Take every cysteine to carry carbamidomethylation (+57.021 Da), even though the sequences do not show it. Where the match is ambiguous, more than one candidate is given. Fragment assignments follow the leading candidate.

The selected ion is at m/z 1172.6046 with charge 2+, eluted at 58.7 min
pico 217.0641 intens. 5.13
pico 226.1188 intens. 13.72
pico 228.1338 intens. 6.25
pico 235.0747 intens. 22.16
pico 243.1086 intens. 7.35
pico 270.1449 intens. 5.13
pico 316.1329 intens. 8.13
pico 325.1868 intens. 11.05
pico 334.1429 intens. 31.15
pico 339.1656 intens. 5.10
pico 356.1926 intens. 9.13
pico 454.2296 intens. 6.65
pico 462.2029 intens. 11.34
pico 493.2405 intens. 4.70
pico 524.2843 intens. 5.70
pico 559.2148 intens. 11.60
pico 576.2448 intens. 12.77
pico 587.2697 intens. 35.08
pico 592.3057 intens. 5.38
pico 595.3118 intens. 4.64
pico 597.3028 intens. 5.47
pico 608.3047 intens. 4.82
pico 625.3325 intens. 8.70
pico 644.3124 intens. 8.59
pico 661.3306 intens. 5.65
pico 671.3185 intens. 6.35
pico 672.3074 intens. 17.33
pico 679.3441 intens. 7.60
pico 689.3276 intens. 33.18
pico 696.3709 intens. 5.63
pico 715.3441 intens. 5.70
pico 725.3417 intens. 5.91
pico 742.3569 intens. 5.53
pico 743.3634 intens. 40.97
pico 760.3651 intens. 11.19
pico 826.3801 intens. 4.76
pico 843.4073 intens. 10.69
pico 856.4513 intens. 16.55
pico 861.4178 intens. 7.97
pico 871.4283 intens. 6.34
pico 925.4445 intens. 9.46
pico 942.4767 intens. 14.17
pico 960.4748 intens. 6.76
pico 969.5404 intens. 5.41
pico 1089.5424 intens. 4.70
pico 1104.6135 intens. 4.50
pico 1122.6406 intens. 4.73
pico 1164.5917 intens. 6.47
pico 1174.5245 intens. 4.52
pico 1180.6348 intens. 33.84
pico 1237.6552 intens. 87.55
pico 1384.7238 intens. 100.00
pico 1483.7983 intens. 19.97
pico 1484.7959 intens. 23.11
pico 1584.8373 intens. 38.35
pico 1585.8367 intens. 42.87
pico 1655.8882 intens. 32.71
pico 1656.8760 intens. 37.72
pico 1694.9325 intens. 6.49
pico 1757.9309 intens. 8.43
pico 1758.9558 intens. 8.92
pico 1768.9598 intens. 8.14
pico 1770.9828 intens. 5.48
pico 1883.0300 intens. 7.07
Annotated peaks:
y(12): 1384.7238
y(11): 1237.6552
y(14) isotope: 1585.8367
y(6): 743.3634
y(14): 1584.8373
y(5): 587.2697
y(10): 1180.6348
b(6): 689.3276
y(15): 1655.8882
b(3): 334.1429
y(13) isotope: 1484.7959
b(2): 235.0747
y(13): 1483.7983
b(6)-NH3: 672.3074
y(7): 856.4513
b(9)-H2O: 942.4767
int PQ: 226.1188
b(5): 576.2448
b(5)-NH3: 559.2148
b(4): 462.2029
b(7): 760.3651
int PNI: 325.1868
b(8)-H2O: 843.4073
int QNL: 356.1926
b(6)-CH4SO: 625.3325
b(16): 1757.9309
y(16): 1768.9598
b(3)-H2O: 316.1329
b(8): 861.4178
int QN: 243.1086
b(9): 960.4748
int PQVE: 454.2296
b(6)-H2O: 671.3185
int VQ: 228.1338
a(6): 661.3306
b(7)-CH4SO: 696.3709
b(7)-H2O: 742.3569
y(8): 969.5404
b(3)-CH4SO: 270.1449
b(2)-H2O: 217.0641
b(10)-H2O: 1089.5424
Best hit: M(ox)SVQNLATVFGPNILRPQVED
Probability correct: 99%
Modified residues: oxidation on M1
Monoisotopic mass: 2343.1893 Da
Intensity explained: 82%
From protein: Rho GTPase-activating protein 22 (ARHGAP22, Q7Z5H3)
Location: 303-323
Organism: Homo sapiens
Neutral mass: 2343.195 Da

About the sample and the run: Organism of origin: Homo sapiens. Fragmentation by HCD.